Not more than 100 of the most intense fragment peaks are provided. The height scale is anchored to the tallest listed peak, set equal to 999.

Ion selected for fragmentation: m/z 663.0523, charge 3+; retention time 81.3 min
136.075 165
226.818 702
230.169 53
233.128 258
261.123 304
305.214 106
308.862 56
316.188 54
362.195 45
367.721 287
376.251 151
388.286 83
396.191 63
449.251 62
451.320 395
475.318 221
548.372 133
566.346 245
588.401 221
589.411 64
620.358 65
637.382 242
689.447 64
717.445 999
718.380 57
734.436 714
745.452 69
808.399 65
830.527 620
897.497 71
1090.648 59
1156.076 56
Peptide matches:
1) [+304.2071]-AVIEIPYYPADK[+304.2071] (confidence 99%)
Formula: C82[13C]14H149N15[15N]4O25 | Calculated mass: 1986.1323 Da | Precursor mass error: +1.4 ppm | Matched intensity: 78% | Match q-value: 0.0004 | Species: Bdellovibrio bacteriovorus | Measured neutral mass: 1986.135 Da | Order not shown by the fragments: P6-Y7
Peak assignments: 136.08 [imm. Y], 233.13 [internal-PY-28], 261.12 [internal-PY], 305.21 [whole tag], 367.72 [y4(2+)], 376.25 [b1], 449.25 [y5(2+)], 451.32 [y1], 475.32 [b2], 566.35 [y2], 588.40 [b3], 620.36 [y3-17], 637.38 [y3], 689.45 [a4], 717.45 [b4], 734.44 [y4], 830.53 [b5], 897.50 [y5], 1090.65 [b7]

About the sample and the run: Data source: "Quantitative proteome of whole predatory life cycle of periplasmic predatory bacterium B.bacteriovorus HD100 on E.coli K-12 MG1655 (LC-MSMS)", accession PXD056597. The sample was obtained from Bdellovibrio bacteriovorus HD100. Experimental condition: strain: HD100 and K-12 MG1655; material: cell pellet; genotype: wild type; medium: Ca/HEPES buffer. Protease used: trypsin. Instrument of acquisition: Orbitrap Fusion Lumos.